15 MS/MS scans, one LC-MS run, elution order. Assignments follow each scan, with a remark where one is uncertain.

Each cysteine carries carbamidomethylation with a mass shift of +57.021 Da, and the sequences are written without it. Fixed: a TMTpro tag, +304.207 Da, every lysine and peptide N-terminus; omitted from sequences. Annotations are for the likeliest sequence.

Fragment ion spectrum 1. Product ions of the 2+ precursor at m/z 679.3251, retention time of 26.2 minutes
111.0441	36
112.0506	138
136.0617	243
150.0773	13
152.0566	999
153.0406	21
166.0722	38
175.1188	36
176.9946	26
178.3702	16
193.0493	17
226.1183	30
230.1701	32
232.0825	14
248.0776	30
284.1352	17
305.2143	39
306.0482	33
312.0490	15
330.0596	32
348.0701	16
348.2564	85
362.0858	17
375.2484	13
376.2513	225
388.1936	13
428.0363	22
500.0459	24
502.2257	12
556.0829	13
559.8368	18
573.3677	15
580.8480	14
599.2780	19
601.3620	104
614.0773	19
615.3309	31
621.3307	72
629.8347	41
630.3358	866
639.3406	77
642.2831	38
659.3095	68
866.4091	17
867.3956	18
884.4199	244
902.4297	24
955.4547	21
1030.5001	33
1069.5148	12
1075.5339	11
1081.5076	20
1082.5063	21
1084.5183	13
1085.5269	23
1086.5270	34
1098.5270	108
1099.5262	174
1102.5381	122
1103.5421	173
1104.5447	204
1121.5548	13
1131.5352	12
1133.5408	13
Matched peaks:
175.12,y1 +R
376.25,b1 +A
601.36,b3 +PQ
388.19,y4-98
659.31,y7-98
884.42,y9-98
348.26,a1
573.37,a3
630.34,precursor-98^2+
305.21,cleaved tag
Proposed sequence: APQPSSS[Phospho]GSR, 40%; or APQPSSSGS[Phospho]R, 30%; or APQPSS[Phospho]SGSR, 10%; or APQPS[Phospho]SSGSR, 10%
The fragments leave the site open.

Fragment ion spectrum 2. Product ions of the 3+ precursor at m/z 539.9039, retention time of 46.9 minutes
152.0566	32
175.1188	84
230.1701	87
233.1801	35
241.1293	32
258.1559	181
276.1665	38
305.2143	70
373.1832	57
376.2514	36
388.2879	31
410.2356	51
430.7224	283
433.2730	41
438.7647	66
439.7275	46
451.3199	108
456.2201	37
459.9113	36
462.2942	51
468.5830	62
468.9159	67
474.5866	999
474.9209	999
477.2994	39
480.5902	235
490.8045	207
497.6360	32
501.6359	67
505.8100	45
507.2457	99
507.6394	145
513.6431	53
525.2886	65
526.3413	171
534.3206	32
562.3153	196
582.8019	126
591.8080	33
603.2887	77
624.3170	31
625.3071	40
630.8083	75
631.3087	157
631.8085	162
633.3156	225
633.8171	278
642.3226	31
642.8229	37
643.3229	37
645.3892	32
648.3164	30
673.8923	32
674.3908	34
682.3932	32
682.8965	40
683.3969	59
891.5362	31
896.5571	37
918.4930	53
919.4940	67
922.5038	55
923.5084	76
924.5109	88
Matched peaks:
175.12,y1 +R
376.25,b1 +A
433.27,b2 +G
562.32,b3 +E
410.24,b5^2+ +TR
258.16,y2-98
373.18,y3-98
525.29,b7-98^2+
582.80,b8-98^2+
534.32,a3
507.25,precursor-98^3+
305.21,cleaved tag
Proposed sequence: AGETRFT[Phospho]DT[Phospho]R, 85%; or other, 15%

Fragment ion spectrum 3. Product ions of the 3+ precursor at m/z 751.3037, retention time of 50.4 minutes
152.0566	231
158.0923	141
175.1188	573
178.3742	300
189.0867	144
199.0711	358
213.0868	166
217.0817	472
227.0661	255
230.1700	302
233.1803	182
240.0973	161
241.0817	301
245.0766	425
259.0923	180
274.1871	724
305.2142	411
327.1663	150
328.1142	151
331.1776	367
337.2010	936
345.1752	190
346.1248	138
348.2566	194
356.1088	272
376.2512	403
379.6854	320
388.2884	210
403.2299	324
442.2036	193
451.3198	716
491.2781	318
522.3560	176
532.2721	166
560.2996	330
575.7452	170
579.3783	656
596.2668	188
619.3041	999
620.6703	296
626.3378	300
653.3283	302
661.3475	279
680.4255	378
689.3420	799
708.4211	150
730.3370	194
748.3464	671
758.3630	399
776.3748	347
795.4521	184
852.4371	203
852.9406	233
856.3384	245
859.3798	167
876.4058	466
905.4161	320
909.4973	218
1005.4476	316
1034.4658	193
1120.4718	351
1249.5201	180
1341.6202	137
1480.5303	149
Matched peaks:
175.12,y1 +R
274.19,y2 +V
403.23,y3 +E
532.27,y4 +E
619.30,y5 +S
748.35,y6 +E
876.41,y7 +Q
1005.45,y8 +E
1120.47,y9 +D
1249.52,y10 +E
376.25,b1 +A
491.28,b2 +D
158.09,y1-17
730.34,y6-18
859.38,y7-17
560.30,b3-98
689.34,b4-98
776.37,b5-98
856.34,b5-18
905.42,b6-98
1034.47,b7-98
348.26,a1
189.09,internal-ES-28
199.07,internal-ES-18
217.08,internal-ES
227.07,internal-ED-18
241.08,internal-EE-18
245.08,internal-ED
259.09,internal-EE
328.11,internal-ESE-18
346.12,internal-ESE
305.21,cleaved tag
Proposed sequence: ADS[Phospho]ESEEDEQESEEVR, 99%

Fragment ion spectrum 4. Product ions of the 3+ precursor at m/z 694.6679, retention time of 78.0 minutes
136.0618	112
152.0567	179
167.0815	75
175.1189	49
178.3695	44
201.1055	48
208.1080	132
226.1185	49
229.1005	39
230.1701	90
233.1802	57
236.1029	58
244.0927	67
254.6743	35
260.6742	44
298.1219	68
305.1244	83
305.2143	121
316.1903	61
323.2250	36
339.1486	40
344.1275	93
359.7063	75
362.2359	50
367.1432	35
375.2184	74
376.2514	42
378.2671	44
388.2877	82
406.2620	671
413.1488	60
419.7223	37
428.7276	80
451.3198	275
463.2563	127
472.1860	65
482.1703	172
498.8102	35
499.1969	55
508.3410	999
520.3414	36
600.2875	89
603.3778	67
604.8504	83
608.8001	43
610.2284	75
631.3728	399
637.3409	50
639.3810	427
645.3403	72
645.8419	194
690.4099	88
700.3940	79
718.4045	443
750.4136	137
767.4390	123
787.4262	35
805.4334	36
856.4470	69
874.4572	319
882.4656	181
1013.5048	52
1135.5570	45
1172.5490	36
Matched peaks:
451.32,y1 +K
508.34,y2 +G
254.67,y2^2+
639.38,y3 +M
767.44,y4 +Q
882.47,y5 +D
1013.50,y6 +M
406.26,b1 +T
631.37,b3 +PQ
718.40,b4 +S
805.43,b5 +S
750.41,y4-17
700.39,b4-18
787.43,b5-18
874.46,b6-98
378.27,a1
603.38,a3
690.41,a4
201.11,internal-PM-28
226.12,internal-PQ
229.10,internal-PM
244.09,internal-DQ
344.13,internal-PMD
472.19,internal-PMDQ
305.21,cleaved tag
Proposed sequence: TPQSSS[Phospho]PMDQMGK, 98%

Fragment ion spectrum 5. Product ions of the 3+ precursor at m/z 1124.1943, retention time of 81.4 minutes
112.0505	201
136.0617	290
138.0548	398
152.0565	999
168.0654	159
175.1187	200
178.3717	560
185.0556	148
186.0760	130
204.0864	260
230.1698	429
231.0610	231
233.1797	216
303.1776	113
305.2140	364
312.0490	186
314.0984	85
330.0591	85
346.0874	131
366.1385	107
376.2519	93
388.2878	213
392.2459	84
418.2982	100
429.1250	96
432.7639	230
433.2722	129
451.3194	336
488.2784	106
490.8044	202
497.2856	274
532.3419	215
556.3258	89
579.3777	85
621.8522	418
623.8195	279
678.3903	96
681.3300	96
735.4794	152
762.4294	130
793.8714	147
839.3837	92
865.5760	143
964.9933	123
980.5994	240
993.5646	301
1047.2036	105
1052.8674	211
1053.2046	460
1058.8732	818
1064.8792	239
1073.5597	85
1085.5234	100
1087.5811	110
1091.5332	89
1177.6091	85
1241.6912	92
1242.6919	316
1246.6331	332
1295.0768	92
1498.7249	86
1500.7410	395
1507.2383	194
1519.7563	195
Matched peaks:
175.12,y1 +R
303.18,y2 +Q
735.48,y3 +K
432.76,y4^2+ +E
993.56,y5 +E
497.29,y5^2+
433.27,b1 +Q
865.58,b2 +K
980.60,b3 +D
490.80,b3^2+
1242.69,b5 +FD
621.85,b5^2+
678.39,b6^2+ +I
964.99,b11^2+
488.28,y5-18^2+
1177.61,y7-98
1091.53,precursor-98^3+
305.21,cleaved tag
Proposed sequence: QKDFDISEQNDS[Phospho]S[Phospho]DEEKQR, 98%

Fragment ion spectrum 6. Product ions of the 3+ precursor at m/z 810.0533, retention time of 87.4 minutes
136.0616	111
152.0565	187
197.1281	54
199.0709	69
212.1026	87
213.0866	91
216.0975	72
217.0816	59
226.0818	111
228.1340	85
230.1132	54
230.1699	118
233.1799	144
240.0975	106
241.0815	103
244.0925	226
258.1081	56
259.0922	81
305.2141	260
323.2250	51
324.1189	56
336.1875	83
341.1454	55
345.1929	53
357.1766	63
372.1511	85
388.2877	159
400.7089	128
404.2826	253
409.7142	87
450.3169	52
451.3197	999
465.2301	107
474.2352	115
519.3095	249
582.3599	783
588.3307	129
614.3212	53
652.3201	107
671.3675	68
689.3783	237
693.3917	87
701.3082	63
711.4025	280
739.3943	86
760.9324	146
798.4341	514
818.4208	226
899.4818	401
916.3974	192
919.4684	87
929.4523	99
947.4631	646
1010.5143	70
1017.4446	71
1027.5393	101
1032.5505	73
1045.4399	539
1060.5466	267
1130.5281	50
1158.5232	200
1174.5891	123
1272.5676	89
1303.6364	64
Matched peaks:
451.32,y1 +K
582.36,y2 +M
711.40,y3 +E
798.43,y4 +S
899.48,y5 +T
1027.54,y6 +Q
404.28,b1 +V
519.31,b2 +D
916.40,b5 +S[Phospho]TE
1045.44,b6 +E
1158.52,b7 +I
1272.57,b8 +N
693.39,y3-18
1010.51,y6-17
588.33,b3-98
689.38,b4-98
818.42,b5-98
947.46,b6-98
1060.55,b7-98
1174.59,b8-98
1303.64,b9-98
1017.44,a6
1130.53,a7
199.07,internal-SE-18
212.10,internal-QT-18
216.10,internal-NE-28
217.08,internal-SE
226.08,internal-NE-18
228.13,internal-IN
230.11,internal-QT
240.10,internal-EQ-18
241.08,internal-EE-18
244.09,internal-NE
258.11,internal-EQ
259.09,internal-EE
357.18,internal-EIN
372.15,internal-NEQ
305.21,cleaved tag
Proposed sequence: VDS[Phospho]TEEINEQTSEMK, 90%; or VDST[Phospho]EEINEQTSEMK, 5%
The fragments leave the site open.

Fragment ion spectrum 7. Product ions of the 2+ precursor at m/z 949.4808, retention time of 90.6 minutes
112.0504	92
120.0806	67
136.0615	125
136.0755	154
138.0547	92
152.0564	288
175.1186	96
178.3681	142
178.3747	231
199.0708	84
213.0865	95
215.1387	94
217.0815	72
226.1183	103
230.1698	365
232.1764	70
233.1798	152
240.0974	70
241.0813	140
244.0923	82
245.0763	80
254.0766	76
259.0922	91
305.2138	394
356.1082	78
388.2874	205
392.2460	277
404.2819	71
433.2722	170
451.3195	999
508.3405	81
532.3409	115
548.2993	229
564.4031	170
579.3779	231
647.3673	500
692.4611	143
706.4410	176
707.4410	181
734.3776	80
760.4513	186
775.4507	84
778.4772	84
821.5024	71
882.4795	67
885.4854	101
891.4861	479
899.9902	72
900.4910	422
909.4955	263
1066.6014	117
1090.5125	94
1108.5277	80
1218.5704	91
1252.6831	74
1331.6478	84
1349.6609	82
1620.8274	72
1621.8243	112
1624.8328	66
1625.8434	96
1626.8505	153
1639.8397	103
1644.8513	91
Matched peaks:
451.32,y1 +K
564.40,y2 +L
692.46,y3 +Q
821.50,y4 +E
1066.60,y7 +GST
1252.68,y8 +W
392.25,b1 +S
548.30,b3-98
734.38,b4-98
1108.53,b8-98
1349.66,b10-98
900.49,precursor-98^2+
305.21,cleaved tag
Proposed sequence: SSS[Phospho]WGSTEQLK, 70%; or SS[Phospho]SWGSTEQLK, 30%
The fragments leave the site open.

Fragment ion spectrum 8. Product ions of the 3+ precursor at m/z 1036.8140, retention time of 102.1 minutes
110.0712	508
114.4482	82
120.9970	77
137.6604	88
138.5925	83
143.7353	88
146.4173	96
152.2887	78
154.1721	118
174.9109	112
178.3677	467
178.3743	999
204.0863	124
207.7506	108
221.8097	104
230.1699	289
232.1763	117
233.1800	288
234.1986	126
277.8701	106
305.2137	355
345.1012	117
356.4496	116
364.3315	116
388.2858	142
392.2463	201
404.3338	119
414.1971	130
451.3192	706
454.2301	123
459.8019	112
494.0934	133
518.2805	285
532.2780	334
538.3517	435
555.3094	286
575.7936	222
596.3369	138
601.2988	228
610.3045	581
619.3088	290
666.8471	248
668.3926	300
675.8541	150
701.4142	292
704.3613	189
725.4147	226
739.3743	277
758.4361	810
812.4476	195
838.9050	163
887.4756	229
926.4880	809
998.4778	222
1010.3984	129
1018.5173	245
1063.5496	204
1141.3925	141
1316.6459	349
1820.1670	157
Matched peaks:
451.32,y1 +K
538.35,y2 +S
701.41,y3 +Y
758.44,y4 +G
887.48,y5 +E
1018.52,y6 +M
610.30,y8^2+ +SN
1316.65,y9 +P
392.25,b1 +S
555.31,b2 +Y
668.39,b3 +I
725.41,b4 +G
812.45,b5 +S
926.49,b6 +N
1063.55,b7 +H
532.28,b7^2+
575.79,b8^2+ +S
619.31,b9^2+ +S
675.85,b10^2+ +L
704.36,b11^2+ +G
601.30,y8-18^2+
666.85,b10-18^2+
110.07,imm H
305.21,cleaved tag
Proposed sequence: SYIGSNHSSLGSMS[Phospho]PSNMEGYSK, 85%; or SYIGSNHSSLGS[Phospho]MSPSNMEGYSK, 10%
The fragments leave the site open.

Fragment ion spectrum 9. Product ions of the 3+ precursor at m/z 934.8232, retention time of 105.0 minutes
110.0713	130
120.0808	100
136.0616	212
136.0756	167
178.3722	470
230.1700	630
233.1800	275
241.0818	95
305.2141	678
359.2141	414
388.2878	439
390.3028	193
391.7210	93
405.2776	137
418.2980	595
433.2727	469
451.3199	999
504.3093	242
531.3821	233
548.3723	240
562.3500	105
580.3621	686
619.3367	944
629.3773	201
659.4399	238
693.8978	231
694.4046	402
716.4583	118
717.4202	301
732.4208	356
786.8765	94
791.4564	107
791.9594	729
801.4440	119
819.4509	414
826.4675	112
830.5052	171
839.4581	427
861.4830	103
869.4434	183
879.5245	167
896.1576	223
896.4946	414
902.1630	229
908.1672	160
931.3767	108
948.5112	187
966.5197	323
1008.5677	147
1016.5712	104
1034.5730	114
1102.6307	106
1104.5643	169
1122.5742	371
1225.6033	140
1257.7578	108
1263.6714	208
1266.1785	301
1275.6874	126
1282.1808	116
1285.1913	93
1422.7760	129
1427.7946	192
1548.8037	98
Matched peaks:
451.32,y1 +K
580.36,y2 +E
694.40,y3 +N
1257.76,y5 +MK
629.38,y5^2+
693.90,y6^2+ +E
791.96,y8^2+ +PV
433.27,b1 +Q
504.31,b2 +A
619.34,b3 +D
732.42,b4 +L
819.45,b5 +S
966.52,b6 +F
562.35,y2-18
826.47,y9-98^2+
801.44,b5-18
948.51,b6-18
1122.57,b8-98
405.28,a1
791.46,a5
902.16,precursor-98^3+
120.08,imm F
305.21,cleaved tag
Proposed sequence: QADLSFSS[Phospho]PVEMKNEK, 95%

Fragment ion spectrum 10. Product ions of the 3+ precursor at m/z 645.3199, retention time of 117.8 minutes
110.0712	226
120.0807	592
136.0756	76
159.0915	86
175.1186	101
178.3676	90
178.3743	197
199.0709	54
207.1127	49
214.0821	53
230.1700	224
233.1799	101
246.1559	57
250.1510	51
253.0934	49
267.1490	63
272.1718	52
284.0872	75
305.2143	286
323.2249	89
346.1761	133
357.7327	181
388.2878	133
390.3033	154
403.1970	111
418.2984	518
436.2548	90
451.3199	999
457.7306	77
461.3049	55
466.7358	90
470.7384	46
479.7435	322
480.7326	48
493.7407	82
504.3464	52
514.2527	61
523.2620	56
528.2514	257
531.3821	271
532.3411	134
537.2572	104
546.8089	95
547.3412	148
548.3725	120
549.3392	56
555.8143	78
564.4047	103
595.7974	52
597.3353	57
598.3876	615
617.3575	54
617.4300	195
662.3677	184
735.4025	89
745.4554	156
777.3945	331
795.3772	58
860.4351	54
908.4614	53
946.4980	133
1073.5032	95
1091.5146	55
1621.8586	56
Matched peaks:
451.32,y1 +K
598.39,y2 +F
745.46,y3 +F
418.30,b1 +L
547.34,b2 +E
662.37,b3 +D
777.39,b4 +D
436.25,y5-98^2+
860.44,b5-18
1091.51,b8-98
390.30,a1
120.08,imm F
305.21,cleaved tag
Proposed sequence: LEDDTSGS[Phospho]FFK, 65%; or LEDDT[Phospho]SGSFFK, 20%; or LEDDTS[Phospho]GSFFK, 15%
The fragments leave the site open.

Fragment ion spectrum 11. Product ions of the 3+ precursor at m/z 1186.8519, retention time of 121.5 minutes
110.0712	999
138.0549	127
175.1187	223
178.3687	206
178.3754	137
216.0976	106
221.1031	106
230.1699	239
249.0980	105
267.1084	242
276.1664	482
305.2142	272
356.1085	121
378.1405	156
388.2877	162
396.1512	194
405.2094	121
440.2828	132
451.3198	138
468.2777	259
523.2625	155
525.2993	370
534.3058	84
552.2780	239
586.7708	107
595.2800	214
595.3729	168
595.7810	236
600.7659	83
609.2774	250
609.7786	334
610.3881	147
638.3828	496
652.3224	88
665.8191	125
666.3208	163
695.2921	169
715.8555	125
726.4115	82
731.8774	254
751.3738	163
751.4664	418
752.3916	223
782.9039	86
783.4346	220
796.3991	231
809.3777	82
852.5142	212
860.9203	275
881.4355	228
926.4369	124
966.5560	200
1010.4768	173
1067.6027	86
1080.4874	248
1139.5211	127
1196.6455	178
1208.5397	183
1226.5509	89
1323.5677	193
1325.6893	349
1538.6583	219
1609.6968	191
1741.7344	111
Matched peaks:
175.12,y1 +R
276.17,y2 +T
405.21,y3 +E
552.28,y4 +F
752.39,y6 +TV
881.44,y7 +E
1010.48,y8 +E
1139.52,y9 +E
468.28,b1 +Y
525.30,b2 +G
638.38,b3 +L
751.47,b4 +L
852.51,b5 +T
966.56,b6 +N
1067.60,b7 +T
1196.65,b8 +E
1325.69,b9 +E
731.88,b10^2+ +H
796.40,b11^2+ +E
860.92,b12^2+ +E
926.44,b13^2+ +M
1208.54,y10-98
1323.57,y11-98
1538.66,y13-98
1609.70,y14-98
440.28,a1
610.39,a3
216.10,internal-TN
249.10,internal-EH-18
267.11,internal-EH
378.14,internal-EEH-18
396.15,internal-EEH
110.07,imm H
305.21,cleaved tag
Proposed sequence: YGLLTNTEEHEEMASQDS[Phospho]EEETVFETR, 95%

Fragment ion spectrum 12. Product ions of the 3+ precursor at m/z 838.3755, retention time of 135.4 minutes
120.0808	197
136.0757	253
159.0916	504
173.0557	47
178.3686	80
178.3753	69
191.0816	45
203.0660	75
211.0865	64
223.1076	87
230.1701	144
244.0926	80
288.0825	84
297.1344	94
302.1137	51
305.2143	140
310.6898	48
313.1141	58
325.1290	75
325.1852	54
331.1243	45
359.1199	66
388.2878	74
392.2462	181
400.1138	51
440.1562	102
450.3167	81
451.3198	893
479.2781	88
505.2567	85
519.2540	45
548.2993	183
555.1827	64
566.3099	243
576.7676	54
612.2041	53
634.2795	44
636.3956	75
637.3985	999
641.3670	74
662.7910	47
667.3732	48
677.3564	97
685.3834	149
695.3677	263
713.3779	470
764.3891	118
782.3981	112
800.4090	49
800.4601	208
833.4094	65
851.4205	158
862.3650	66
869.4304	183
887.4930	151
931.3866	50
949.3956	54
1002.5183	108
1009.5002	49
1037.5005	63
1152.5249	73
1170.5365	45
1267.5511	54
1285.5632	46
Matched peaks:
451.32,y1 +K
637.40,y2 +W
800.46,y3 +Y
887.49,y4 +S
1002.52,y5 +D
392.25,b1 +S
479.28,b2 +S
566.31,b3 +S
713.38,b4 +F
800.41,b5 +S
310.69,y2-17^2+
548.30,b3-18
695.37,b4-18
782.40,b5-18
869.43,b6-98
949.40,b6-18
1170.54,b8-98
1285.56,b9-98
685.38,a4
173.06,internal-DG
203.07,internal-DS
244.09,internal-DGA
288.08,internal-DDG
302.11,internal-WD
331.12,internal-GADS
359.12,internal-DDGA
120.08,imm F
136.08,imm Y
159.09,imm W
305.21,cleaved tag
Proposed sequence: SSSFSS[Phospho]WDDGADSYWK, 95%; or SSSFS[Phospho]SWDDGADSYWK, 5%
The fragments leave the site open.

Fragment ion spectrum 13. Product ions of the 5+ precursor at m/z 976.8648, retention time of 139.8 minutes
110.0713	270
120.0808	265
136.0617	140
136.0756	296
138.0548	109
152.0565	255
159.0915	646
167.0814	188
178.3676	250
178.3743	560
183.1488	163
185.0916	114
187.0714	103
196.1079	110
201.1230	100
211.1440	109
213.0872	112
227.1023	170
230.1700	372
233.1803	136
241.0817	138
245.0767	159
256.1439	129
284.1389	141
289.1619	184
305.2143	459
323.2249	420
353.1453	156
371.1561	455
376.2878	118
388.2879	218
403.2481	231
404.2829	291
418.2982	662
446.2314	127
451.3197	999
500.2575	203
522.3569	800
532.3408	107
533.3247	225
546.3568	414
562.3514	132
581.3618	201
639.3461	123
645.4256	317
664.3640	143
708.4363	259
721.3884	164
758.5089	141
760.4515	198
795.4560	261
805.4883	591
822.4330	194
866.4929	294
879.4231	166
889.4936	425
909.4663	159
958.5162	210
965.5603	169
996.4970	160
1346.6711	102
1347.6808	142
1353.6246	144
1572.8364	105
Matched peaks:
451.32,y1 +K
522.36,y2 +A
708.44,y3 +W
805.49,y4 +P
403.25,y4^2+
418.30,b1 +I
546.36,b2 +Q
645.43,b3 +V
760.45,b4 +D
889.49,b5 +E
1346.67,b10
1572.84,b12 +LL
958.52,b6-18
371.16,internal-PSAD
639.35,internal-PLATQQ
110.07,imm H
159.09,imm W
305.21,cleaved tag
1347.68,b10 isotope
Proposed sequence: IQVDESPSADLLGSPEPLATQQPQEEEEHCAS[Phospho]SMPWAK, 35%; or IQVDESPSADLLGSPEPLATQQPQEEEEHCASS[Phospho]MPWAK, 30%; or IQVDESPSADLLGS[Phospho]PEPLATQQPQEEEEHCASSMPWAK, 20%; or other, 15%
The fragments leave the site open.

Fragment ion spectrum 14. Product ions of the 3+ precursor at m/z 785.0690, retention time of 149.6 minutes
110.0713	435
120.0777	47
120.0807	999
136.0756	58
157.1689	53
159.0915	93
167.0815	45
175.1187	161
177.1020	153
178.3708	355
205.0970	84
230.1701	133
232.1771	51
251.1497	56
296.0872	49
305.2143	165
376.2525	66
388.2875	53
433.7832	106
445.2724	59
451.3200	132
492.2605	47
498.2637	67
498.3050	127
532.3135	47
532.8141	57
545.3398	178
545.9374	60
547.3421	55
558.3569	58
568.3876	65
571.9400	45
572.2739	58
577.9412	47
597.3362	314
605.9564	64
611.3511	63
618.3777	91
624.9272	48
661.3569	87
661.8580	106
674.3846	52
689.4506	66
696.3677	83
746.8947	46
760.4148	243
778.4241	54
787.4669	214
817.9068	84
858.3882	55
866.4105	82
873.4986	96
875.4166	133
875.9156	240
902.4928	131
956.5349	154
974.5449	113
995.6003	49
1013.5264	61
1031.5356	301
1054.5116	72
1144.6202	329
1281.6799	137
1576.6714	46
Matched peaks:
175.12,y1 +R
545.34,y5
674.38,y6 +E
787.47,y7 +I
902.49,y8 +D
1031.54,y9 +E
1144.62,y10 +L
1281.68,y11 +H
376.25,b1 +A
858.39,b5
1013.53,y9-18
445.27,b2-98
558.36,b3-98
760.41,b5-98
873.50,b6-98
974.54,b7-98
1054.51,b7-18
110.07,imm H
305.21,cleaved tag
Proposed sequence: AS[Phospho]LSDLTHLEDIEGLTVR, 85%; or ASLS[Phospho]DLTHLEDIEGLTVR, 10%
The fragments leave the site open.

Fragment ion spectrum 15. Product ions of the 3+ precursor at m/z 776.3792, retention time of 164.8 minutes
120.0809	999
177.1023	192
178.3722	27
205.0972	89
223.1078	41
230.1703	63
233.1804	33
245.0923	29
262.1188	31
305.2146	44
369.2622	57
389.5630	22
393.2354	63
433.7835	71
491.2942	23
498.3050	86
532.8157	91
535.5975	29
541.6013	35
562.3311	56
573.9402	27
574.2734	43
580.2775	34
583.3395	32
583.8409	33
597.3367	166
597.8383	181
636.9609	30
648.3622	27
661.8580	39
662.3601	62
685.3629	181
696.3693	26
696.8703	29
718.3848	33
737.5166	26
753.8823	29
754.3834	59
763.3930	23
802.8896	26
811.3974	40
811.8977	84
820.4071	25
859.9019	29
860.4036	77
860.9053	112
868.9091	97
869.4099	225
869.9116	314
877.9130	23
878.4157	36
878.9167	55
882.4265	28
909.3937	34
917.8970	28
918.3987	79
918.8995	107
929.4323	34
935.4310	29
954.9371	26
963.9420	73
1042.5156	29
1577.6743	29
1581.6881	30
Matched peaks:
685.36,y6
1042.52,y9 +LED
491.29,b1 +W
562.33,b2 +A
718.38,b4-98
305.21,cleaved tag
Proposed sequence: WASS[Phospho]LENLLEDPEGVQR, 50%; or WAS[Phospho]SLENLLEDPEGVQR, 40%
The fragments leave the site open.

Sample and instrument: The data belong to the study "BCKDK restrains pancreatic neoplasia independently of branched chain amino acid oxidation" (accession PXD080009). organism=Mus musculus. Mouse pancreas tissue from a KRAS G12D PanIN model was analysed to study the role of BCKDK and BCKDH complex loss in pancreatic neoplasia. Phosphopeptides were enriched and quantified with TMT 16-plex labelling. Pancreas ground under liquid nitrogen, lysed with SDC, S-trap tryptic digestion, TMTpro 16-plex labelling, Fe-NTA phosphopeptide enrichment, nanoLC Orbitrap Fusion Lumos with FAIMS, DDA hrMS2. Sample details: material: pancreas tissue; extract: phosphopeptide enrichment (Fe-NTA). Digestion was done with trypsin. Fragmentation: HCD; instrument: Orbitrap Fusion Lumos.